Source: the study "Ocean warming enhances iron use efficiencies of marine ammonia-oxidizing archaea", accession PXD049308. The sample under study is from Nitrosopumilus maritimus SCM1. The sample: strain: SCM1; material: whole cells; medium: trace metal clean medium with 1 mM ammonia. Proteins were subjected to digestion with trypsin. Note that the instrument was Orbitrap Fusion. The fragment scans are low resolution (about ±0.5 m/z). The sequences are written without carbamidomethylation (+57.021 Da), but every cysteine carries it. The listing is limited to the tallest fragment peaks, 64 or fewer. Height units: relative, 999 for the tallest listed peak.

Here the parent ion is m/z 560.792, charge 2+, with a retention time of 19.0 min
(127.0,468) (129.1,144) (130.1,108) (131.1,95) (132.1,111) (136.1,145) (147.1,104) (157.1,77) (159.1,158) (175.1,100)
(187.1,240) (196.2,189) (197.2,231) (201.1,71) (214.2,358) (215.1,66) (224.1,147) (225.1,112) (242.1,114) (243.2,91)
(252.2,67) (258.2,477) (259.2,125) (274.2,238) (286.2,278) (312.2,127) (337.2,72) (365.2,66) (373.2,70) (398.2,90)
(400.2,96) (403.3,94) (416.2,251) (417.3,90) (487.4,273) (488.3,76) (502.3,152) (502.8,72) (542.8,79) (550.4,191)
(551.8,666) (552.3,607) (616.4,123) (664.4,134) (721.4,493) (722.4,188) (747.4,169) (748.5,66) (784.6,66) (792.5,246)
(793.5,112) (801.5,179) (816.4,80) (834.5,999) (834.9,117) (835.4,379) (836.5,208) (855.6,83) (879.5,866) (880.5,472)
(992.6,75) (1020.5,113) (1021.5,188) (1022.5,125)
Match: QLSAGNFEVR, secure
Cleavages seen: 9 of 9
Protein match: histidine kinase (Nmar_1349, A9A2K6)
Residues: 333-342
Observed mass: 1119.569 Da
Residues whose order the peaks leave open: none
Fragment assignments: 157.1 y1-H2O; 175.1 y1; 214.2 a2; 224.1 b2-H2O; 242.1 b2; 274.2 y2; 312.2 b3-NH3; 400.2 b4; 403.3 y3; 550.4 y4; 551.8 prec-H2O++; 664.4 y5; 721.4 y6; 722.4 y6 iso1; 792.5 y7; 793.5 y7 iso1; 879.5 y8; 880.5 y8 iso1; 992.6 y9